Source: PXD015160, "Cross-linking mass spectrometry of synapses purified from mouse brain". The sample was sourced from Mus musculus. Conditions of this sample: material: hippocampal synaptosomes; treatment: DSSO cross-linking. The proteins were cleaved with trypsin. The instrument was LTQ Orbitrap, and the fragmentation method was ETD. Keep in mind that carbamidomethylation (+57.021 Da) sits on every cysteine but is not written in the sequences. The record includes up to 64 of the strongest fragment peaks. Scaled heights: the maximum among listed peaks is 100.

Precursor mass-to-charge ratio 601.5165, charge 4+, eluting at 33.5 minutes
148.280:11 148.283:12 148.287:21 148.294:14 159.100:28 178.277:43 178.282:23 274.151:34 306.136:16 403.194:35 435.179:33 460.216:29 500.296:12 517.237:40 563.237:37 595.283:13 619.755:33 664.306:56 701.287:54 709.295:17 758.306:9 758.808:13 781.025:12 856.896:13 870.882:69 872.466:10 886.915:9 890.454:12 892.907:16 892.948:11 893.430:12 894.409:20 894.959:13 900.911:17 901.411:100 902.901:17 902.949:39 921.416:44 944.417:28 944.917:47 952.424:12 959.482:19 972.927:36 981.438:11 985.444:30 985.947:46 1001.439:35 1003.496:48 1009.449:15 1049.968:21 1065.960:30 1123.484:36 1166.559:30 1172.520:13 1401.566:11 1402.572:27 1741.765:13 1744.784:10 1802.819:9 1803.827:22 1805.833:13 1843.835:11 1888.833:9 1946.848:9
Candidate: QQEGGFKPNYM(+15.99)ENREQEM(+15.99)R
Chance of being right: 0.99
Other possibilities: -
PTMs: oxidation on M11 and oxidation on M18
Calculated mass: 2402.0379 Da
Precursor mass error: -0.4 ppm
Bonds covered: 13 of 18
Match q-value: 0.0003
Protein match: Paraspeckle component 1 (Pspc1, Q8R326)
Position in protein: 374-392
Peak assignments:
159.10 z1
306.14 z2
435.18 z3
563.24 z4
619.76 z9^2
1401.57 z10
701.29 z10^2
758.31 z11^2
870.88 z13^2
944.42 z14^2
972.93 z15^2
1001.44 z16^2
1065.96 z17^2
274.15 c2
403.19 c3
460.22 c4
517.24 c5
664.31 c6
1003.50 c9
1166.56 c10
856.90 c14^2
921.42 c15^2
985.44 c16^2
1049.97 c17^2
1123.48 c18^2
1402.57 z10+H
1741.77 z13+H
1888.83 z14+H
758.81 z11^2 iso1
944.92 z14^2 iso1
985.95 c16^2 iso1